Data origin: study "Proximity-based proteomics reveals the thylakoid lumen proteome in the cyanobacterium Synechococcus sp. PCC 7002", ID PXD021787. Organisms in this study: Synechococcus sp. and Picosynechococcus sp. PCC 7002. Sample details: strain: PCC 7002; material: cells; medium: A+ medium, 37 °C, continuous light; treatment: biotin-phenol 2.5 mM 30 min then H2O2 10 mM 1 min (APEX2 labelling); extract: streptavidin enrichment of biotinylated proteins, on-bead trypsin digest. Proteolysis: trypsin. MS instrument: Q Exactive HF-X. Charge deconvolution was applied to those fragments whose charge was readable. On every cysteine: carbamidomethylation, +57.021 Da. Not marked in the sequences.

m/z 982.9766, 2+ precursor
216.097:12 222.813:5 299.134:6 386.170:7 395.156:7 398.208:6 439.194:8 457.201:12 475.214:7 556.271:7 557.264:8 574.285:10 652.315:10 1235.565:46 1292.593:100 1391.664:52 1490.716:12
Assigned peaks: y5 652.32; y11 1235.57; y12 1292.59; y13 1391.66; y14 1490.72; b2 216.10; b5 475.21; b6 574.29; b3-H2O 299.13; b4-H2O 386.17; b5-H2O 457.20; b6-H2O 556.27; b6-NH3 557.26
Match: NTTSAVVGPSGVNEGW(+15.99)AFR (prob. 35%)
Neutral mass: 1963.939 Da